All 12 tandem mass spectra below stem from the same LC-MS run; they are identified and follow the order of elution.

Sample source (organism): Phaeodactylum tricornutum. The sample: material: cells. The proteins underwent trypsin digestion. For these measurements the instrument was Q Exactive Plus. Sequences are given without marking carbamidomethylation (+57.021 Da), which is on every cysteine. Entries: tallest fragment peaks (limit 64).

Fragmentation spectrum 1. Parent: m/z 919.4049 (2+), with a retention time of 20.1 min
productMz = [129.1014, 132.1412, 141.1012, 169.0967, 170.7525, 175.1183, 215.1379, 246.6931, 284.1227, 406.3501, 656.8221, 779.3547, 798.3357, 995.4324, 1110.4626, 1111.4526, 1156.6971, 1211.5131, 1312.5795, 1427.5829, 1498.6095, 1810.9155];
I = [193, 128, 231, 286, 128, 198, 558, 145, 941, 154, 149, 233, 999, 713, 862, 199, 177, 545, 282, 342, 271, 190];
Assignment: ELPADTTDSESNTTSNR
ID confidence: 99%
Modifications: none
Elemental formula: C71H116N22O35
Matched intensity: 82%
Organism: Phaeodactylum tricornutum
Order not shown by the fragments: E1-L2, S9-E10, S11-N16
Matched peaks: internal PA-CO = 141.1012, internal PA = 169.0967, y1 = 175.1183, a2 = 215.1379, internal PAD = 284.1227, y7 = 779.3547, y15 2+ = 798.3357, y9 = 995.4324, y10 = 1110.4626, y11 = 1211.5131, y12 = 1312.5795, y13 = 1427.5829, y14 = 1498.6095

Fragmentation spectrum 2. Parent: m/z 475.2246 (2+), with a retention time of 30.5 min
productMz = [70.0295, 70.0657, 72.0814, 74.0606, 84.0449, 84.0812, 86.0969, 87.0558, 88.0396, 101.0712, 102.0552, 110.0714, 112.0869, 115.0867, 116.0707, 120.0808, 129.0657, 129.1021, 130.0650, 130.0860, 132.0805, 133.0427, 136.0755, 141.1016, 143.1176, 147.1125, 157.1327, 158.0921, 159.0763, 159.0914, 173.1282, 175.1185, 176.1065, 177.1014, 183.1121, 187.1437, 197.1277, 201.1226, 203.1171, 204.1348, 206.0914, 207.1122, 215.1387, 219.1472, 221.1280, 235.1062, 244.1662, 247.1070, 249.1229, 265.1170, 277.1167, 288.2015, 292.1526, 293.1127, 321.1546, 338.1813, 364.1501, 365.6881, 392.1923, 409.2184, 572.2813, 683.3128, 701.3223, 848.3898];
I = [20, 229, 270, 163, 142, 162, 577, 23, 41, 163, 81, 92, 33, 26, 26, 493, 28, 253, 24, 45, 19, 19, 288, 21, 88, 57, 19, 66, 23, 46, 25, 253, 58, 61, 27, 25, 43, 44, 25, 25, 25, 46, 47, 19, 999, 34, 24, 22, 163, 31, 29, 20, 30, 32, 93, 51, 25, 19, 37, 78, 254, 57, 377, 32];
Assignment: TFEYAYR
ID confidence: 99%
Modifications: none
Elemental formula: C45H60N10O13
Matched intensity: 58%
Organism: Phaeodactylum tricornutum
Order not shown by the fragments: none
Matched peaks: a1 = 74.0606, E-H2O immonium = 84.0449, E immonium = 102.0552, R-NH3 immonium = 112.0869, F immonium = 120.0808, Y immonium = 136.0755, y1-NH3 = 158.0921, y1 = 175.1185, internal YA-CO = 207.1122, a2 = 221.1280, internal YA = 235.1062, b2 = 249.1229, internal EY-CO = 265.1170, internal FE = 277.1167, internal EY = 293.1127, y2-NH3 = 321.1546, y2 = 338.1813, internal EYA = 364.1501, y3-NH3 = 392.1923, y3 = 409.2184, y4 = 572.2813, y5-H2O = 683.3128, y5 = 701.3223, y6 = 848.3898

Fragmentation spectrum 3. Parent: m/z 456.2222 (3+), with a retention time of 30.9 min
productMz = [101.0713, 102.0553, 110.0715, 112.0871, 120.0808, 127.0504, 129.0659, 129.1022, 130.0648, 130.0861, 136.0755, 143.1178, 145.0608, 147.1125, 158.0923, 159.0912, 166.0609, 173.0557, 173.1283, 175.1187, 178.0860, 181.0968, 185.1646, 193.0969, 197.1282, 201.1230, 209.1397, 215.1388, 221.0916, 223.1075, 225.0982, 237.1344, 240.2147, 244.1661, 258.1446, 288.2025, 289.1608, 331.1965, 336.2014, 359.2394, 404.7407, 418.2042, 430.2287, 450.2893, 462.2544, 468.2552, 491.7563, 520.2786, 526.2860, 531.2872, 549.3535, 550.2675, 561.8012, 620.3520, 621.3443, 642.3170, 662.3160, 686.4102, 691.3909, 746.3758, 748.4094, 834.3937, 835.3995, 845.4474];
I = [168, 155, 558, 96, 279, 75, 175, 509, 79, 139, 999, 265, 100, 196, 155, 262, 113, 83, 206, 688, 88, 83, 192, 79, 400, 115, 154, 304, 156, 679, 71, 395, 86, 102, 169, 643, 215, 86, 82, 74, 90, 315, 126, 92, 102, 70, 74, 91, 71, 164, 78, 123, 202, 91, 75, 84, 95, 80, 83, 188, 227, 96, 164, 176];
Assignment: SYWEDHVFKR
ID confidence: 90%
Modifications: none
Elemental formula: C64H87N17O17
Matched intensity: 34%
Organism: Phaeodactylum tricornutum
Order not shown by the fragments: S1-D5, F8-K9
Matched peaks: E immonium = 102.0553, H immonium = 110.0715, R-NH3 immonium = 112.0871, F immonium = 120.0808, Y immonium = 136.0755, y1-NH3 = 158.0923, W immonium = 159.0912, y1 = 175.1187, a2 = 223.1075, y3 = 450.2893, y4 = 549.3535, y8-NH3 2+ = 550.2675, y5 = 686.4102

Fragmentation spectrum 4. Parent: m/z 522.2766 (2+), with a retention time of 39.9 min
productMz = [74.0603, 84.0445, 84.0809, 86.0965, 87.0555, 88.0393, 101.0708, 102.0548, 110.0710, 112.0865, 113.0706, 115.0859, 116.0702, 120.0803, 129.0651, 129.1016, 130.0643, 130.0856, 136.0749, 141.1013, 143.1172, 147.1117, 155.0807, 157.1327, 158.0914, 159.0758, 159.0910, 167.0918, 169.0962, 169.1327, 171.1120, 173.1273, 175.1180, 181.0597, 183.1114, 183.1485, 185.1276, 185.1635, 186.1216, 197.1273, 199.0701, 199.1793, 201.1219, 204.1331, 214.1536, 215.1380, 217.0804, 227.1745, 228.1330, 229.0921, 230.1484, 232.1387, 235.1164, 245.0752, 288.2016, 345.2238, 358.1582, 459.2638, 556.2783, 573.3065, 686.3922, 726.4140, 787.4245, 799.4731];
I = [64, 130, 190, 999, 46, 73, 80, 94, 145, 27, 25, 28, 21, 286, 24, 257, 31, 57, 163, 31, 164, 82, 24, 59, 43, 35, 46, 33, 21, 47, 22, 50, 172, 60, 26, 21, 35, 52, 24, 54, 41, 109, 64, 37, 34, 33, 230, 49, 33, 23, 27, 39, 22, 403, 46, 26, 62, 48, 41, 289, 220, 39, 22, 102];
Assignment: DELINNLGR
ID confidence: 99%
Modifications: none
Elemental formula: C43H74N14O16
Matched intensity: 59%
Organism: Phaeodactylum tricornutum
Order not shown by the fragments: D1-E2
Matched peaks: E-H2O immonium = 84.0445, L/I immonium = 86.0965, N immonium = 87.0555, a1 = 88.0393, E immonium = 102.0548, R-NH3 immonium = 112.0865, internal LG-CO = 143.1172, y1-NH3 = 158.0914, internal LG = 171.1120, y1 = 175.1180, internal LI-CO = 199.1793, a2 = 217.0804, internal LI = 227.1745, internal IN = 228.1330, internal NN = 229.0921, y2 = 232.1387, b2 = 245.0752, y3 = 345.2238, b3 = 358.1582, y4 = 459.2638, y5-NH3 = 556.2783, y5 = 573.3065, y6 = 686.3922, y7 = 799.4731

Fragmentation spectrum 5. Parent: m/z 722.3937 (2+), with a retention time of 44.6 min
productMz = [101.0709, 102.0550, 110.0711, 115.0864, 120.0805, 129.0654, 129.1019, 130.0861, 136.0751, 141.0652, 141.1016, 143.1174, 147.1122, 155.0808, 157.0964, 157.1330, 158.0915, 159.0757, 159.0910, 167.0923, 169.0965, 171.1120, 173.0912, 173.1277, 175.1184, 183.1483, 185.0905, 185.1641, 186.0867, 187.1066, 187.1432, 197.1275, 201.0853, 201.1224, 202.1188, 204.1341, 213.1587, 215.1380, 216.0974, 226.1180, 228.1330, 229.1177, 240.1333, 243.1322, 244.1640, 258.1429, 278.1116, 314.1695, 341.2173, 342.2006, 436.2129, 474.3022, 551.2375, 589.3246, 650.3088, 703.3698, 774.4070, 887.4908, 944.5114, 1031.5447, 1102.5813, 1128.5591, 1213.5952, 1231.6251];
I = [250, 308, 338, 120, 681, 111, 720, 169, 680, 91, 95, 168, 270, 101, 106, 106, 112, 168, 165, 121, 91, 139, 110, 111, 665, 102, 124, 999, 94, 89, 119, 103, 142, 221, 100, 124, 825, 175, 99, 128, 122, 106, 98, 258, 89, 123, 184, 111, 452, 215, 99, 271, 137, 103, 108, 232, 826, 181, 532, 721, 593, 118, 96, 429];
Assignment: VLEASGIANDSVLR
ID confidence: 99%
Modifications: none
Elemental formula: C61H106N18O22
Matched intensity: 57%
Organism: Phaeodactylum tricornutum
Order not shown by the fragments: V1-L2, S11-L13
Matched peaks: E immonium = 102.0550, internal AS-H2O = 141.0652, internal GI-CO = 143.1174, y1-NH3 = 158.0915, internal AS = 159.0757, internal SV-H2O = 169.0965, internal GI = 171.1120, internal EA-CO = 173.0912, y1 = 175.1184, a2 = 185.1641, internal AN = 186.0867, internal SV = 187.1066, internal EA = 201.0853, b2 = 213.1587, internal LE-CO = 215.1380, internal ASG = 216.0974, internal SGI-H2O = 240.1333, internal LE = 243.1322, internal SGI = 258.1429, internal LEA = 314.1695, b3 = 342.2006, y4 = 474.3022, y5 = 589.3246, y6 = 703.3698, y7 = 774.4070, y8 = 887.4908, y9 = 944.5114, y10 = 1031.5447, y11 = 1102.5813, y12 = 1231.6251

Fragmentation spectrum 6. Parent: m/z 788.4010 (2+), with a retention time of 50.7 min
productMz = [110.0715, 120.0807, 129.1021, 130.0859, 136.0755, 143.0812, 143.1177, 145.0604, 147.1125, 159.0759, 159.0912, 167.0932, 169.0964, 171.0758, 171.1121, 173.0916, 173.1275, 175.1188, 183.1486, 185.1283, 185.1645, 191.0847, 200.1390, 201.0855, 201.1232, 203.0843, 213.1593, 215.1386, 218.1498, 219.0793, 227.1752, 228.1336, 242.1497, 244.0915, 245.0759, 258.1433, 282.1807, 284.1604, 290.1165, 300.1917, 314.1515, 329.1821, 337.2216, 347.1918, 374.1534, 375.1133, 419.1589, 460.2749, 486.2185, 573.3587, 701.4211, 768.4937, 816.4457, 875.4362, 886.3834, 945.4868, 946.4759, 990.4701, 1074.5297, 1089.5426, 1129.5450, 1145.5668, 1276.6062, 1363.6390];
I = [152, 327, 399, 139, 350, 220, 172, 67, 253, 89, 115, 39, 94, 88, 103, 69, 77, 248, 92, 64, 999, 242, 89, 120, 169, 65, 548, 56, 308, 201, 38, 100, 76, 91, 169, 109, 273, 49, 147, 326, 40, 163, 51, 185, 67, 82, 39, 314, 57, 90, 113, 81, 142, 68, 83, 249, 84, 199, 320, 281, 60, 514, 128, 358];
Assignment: VLSMAEEDQILEAK
ID confidence: 99%
Modifications: none
Elemental formula: C67H114N16O25S
Matched intensity: 67%
Organism: Phaeodactylum tricornutum
Order not shown by the fragments: V1-L2
Matched peaks: y1-H2O = 129.1021, y1-NH3 = 130.0859, y1 = 147.1125, internal AE-CO = 173.0916, a2 = 185.1645, internal SM-CO = 191.0847, y2-H2O = 200.1390, internal AE = 201.0855, y2-NH3 = 201.1232, internal MA = 203.0843, b2 = 213.1593, y2 = 218.1498, internal SM = 219.0793, internal IL = 227.1752, internal QI = 242.1497, internal DQ = 244.0915, internal ED = 245.0759, b3-H2O = 282.1807, internal SMA = 290.1165, b3 = 300.1917, y3-H2O = 329.1821, y3 = 347.1918, internal SMAE = 419.1589, y4 = 460.2749, internal EDQI = 486.2185, y5 = 573.3587, y6 = 701.4211, y7 = 816.4457, y8 = 945.4868, y9 = 1074.5297, y10 = 1145.5668, y11 = 1276.6062, y12 = 1363.6390

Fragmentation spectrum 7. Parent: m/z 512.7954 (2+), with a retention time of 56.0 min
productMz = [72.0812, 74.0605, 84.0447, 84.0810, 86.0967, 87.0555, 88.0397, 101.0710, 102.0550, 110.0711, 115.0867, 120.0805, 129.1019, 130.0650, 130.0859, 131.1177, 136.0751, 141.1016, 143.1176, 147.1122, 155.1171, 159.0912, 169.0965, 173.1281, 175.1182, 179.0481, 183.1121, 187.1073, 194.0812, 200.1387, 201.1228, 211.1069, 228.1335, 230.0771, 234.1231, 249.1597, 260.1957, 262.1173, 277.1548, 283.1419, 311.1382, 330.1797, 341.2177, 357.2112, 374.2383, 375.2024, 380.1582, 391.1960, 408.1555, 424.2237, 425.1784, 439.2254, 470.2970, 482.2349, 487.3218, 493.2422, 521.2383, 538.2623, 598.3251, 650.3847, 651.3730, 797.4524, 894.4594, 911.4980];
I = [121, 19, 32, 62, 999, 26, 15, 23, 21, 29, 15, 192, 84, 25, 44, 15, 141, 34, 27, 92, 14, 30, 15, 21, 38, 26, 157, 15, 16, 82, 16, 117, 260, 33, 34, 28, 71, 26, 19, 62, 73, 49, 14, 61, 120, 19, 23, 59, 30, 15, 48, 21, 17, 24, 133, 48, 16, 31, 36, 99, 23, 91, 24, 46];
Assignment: LNFYLNLK
ID confidence: 99%
Modifications: none
Elemental formula: C50H77N11O12
Matched intensity: 76%
Organism: Phaeodactylum tricornutum
Order not shown by the fragments: none
Matched peaks: K-NH3 immonium = 84.0810, L/I immonium = 86.0967, N immonium = 87.0555, F immonium = 120.0805, y1-H2O = 129.1019, y1-NH3 = 130.0859, Y immonium = 136.0751, y1 = 147.1122, a2 = 200.1387, b2-NH3 = 211.1069, b2 = 228.1335, internal NF-CO = 234.1231, internal YL-CO = 249.1597, y2 = 260.1957, internal NF = 262.1173, internal YL = 277.1548, internal FY-CO = 283.1419, internal FY = 311.1382, internal LNL = 341.2177, y3-NH3 = 357.2112, y3 = 374.2383, b3 = 375.2024, internal YLN = 391.1960, internal FYL = 424.2237, internal NFY = 425.1784, y4-NH3 = 470.2970, y4 = 487.3218, b4-NH3 = 521.2383, b4 = 538.2623, y5 = 650.3847, y6 = 797.4524, y7 = 911.4980

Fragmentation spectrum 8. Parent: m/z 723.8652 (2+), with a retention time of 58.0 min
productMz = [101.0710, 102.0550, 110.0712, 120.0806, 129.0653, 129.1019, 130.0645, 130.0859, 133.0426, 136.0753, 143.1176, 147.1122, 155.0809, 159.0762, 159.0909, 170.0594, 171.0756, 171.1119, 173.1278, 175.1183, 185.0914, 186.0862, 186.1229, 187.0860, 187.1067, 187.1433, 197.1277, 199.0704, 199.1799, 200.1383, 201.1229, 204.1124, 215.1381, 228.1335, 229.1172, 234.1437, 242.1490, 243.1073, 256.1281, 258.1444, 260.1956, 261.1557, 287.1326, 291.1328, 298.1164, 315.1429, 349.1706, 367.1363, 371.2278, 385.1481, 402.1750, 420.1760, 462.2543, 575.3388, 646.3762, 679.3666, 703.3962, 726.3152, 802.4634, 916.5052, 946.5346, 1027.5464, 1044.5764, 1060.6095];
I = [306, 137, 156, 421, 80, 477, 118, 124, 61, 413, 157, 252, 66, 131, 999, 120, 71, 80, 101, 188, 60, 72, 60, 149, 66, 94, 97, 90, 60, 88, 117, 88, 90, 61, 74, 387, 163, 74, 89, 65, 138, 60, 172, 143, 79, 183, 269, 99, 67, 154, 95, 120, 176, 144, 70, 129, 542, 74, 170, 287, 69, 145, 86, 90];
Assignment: ESWQNVGALLDSK
ID confidence: 99%
Modifications: none
Elemental formula: C63H99N17O22
Matched intensity: 56%
Organism: Phaeodactylum tricornutum
Order not shown by the fragments: E1-Q4
Matched peaks: Q immonium = 101.0710, a1 = 102.0550, internal GA = 129.0653, y1-H2O = 129.1019, y1-NH3 = 130.0859, y1 = 147.1122, W immonium = 159.0909, b2-H2O = 199.0704, internal LD-CO = 201.1229, internal VGA = 228.1335, internal LD = 229.1172, y2 = 234.1437, internal GAL = 242.1490, internal QN = 243.1073, internal WQ = 315.1429, y3 = 349.1706, b3-H2O = 385.1481, internal SWQ = 402.1750, y4 = 462.2543, y5 = 575.3388, y6 = 646.3762, y7 = 703.3962, b6-H2O = 726.3152, y8 = 802.4634, y9 = 916.5052, y10-NH3 = 1027.5464

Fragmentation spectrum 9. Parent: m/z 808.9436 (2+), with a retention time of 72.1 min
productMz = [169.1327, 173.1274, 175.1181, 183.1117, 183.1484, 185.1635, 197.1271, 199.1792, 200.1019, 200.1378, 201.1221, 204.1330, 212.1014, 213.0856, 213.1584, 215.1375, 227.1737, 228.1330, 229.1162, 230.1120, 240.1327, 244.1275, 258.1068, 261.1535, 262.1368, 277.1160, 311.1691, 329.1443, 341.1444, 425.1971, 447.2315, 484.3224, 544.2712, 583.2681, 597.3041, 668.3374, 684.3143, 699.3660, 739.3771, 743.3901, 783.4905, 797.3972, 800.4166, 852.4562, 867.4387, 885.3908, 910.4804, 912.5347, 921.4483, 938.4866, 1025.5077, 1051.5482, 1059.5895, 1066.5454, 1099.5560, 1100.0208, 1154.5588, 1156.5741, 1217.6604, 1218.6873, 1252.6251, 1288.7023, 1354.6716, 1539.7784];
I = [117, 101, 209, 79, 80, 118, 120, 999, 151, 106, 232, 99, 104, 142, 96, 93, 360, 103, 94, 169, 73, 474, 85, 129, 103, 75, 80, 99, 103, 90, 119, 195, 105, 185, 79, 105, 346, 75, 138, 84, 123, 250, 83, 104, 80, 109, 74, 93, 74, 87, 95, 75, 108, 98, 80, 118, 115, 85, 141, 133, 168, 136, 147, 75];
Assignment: VTQAGTFEWLPVLR
ID confidence: 99%
Modifications: none
Elemental formula: C76H117N19O20
Matched intensity: 18%
Organism: Phaeodactylum tricornutum
Order not shown by the fragments: V1-T2, G5-T6, W9-L10, P11-L13
Matched peaks: a2 = 173.1274, y1 = 175.1181, b2-H2O = 183.1117, b2 = 201.1221, b3-H2O = 311.1691, y4 = 484.3224, y6 = 783.4905, p-NH3 2+ = 800.4166, y7 = 912.5347, y8 = 1059.5895, y10 = 1217.6604, y11 = 1288.7023

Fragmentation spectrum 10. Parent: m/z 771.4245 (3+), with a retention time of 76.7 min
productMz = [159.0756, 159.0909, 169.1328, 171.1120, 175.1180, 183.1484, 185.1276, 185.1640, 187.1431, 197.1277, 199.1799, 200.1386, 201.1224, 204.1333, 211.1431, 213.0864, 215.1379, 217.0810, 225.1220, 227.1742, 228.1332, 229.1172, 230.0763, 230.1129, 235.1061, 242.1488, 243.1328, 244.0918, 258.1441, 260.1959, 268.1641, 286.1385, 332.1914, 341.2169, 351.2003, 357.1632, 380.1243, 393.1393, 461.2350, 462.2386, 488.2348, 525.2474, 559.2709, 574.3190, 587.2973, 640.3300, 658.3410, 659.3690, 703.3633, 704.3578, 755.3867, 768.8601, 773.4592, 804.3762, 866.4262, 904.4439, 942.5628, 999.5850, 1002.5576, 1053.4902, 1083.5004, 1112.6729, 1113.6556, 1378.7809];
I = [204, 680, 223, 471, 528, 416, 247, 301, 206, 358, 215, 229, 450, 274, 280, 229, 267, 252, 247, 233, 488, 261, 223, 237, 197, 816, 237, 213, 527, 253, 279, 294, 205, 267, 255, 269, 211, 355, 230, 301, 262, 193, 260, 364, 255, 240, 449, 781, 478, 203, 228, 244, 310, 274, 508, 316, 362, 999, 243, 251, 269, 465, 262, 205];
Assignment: VATSEVAPVCSVLGGIIGNEVIK
ID confidence: 90%
Modifications: only the fixed ones
Elemental formula: C101H174N26O33S
Matched intensity: 29%
Organism: Phaeodactylum tricornutum
Order not shown by the fragments: V1-A2, T3-E5, V9-V12, G15-I17, G18-V21, I22-K23
Matched peaks: b2 = 171.1120, internal LGG = 228.1332, y2 = 260.1959, internal VAP = 268.1641, internal LGGI = 341.2169, b5 = 488.2348, b6 = 587.2973, b7-H2O = 640.3300, b7 = 658.3410, y6 = 659.3690, b8 = 755.3867, y9 = 942.5628, y10 = 999.5850, b11-H2O = 1083.5004, y11 = 1112.6729

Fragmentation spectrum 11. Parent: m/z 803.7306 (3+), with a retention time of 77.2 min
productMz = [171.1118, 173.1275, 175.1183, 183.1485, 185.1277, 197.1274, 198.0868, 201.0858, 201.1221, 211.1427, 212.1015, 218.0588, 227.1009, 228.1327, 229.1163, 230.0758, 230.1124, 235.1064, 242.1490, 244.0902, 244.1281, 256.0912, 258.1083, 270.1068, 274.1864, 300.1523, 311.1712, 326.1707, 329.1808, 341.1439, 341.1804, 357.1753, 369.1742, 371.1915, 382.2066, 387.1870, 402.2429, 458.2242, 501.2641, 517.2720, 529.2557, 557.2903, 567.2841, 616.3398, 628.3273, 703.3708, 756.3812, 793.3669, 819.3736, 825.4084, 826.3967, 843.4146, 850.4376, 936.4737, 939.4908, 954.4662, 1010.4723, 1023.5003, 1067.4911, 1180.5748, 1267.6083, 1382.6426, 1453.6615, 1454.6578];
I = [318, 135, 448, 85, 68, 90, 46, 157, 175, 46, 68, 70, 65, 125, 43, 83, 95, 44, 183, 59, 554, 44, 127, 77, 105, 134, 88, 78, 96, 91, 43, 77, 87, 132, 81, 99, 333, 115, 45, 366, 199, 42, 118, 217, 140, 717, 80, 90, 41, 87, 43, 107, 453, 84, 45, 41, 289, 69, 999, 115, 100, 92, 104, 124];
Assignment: AVAESAVQSLADSLGCFSVDQVR
ID confidence: 99%
Modifications: only the fixed ones
Elemental formula: C101H165N29O37S
Matched intensity: 75%
Organism: Phaeodactylum tricornutum
Order not shown by the fragments: A1-V2
Matched peaks: b2 = 171.1118, internal SL-CO = 173.1275, y1 = 175.1183, internal LA = 185.1277, internal AE = 201.0858, internal SL = 201.1221, internal GC = 218.0588, internal VQ = 228.1327, internal FS = 235.1064, b3 = 242.1490, internal DQ = 244.0902, y2 = 274.1864, internal VAE = 300.1523, internal QSL-H2O = 311.1712, internal QSL = 329.1808, b4 = 371.1915, internal VAES = 387.1870, y3 = 402.2429, b5 = 458.2242, a6 = 501.2641, y4 = 517.2720, b6 = 529.2557, y5 = 616.3398, b7 = 628.3273, y6 = 703.3708, b8 = 756.3812, b9-H2O = 825.4084, b9-NH3 = 826.3967, b9 = 843.4146, y7 = 850.4376, y8 = 1010.4723, y9 = 1067.4911, y10 = 1180.5748, y11 = 1267.6083, y12 = 1382.6426, y13 = 1453.6615, y13 isotope = 1454.6578

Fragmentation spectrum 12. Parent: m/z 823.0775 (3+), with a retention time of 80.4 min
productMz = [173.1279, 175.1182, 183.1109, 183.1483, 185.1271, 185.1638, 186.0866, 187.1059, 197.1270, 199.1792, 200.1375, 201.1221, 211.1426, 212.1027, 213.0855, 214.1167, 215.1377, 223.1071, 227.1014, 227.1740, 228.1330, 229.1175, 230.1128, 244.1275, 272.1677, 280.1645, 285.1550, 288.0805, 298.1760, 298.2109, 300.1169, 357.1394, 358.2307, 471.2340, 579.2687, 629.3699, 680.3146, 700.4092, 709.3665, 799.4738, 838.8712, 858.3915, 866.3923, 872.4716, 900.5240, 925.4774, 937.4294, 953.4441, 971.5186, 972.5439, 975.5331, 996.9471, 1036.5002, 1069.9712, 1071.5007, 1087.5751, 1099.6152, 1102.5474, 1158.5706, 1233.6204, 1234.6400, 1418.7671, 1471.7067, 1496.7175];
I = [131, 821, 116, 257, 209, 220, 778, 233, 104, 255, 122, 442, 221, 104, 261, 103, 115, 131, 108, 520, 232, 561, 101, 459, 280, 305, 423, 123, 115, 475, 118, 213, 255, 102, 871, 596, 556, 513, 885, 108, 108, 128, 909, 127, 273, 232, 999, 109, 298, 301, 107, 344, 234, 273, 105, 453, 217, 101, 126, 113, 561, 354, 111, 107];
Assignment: GQVLEESDLPLSYVAWTPCFR
ID confidence: 90%
Modifications: only the fixed ones
Elemental formula: C112H167N27O34S
Matched intensity: 32%
Organism: Phaeodactylum tricornutum
Order not shown by the fragments: G1-Q2, L4-L9, P10-Y13, P18-F20
Matched peaks: y1 = 175.1182, b2 = 186.0866, internal PLS-H2O = 280.1645, b3 = 285.1550, internal PLS = 298.1760, y4 = 579.2687, y5 = 680.3146, y6 = 866.3923, y7 = 937.4294, b9-H2O = 953.4441, y8 = 1036.5002, y12 = 1496.7175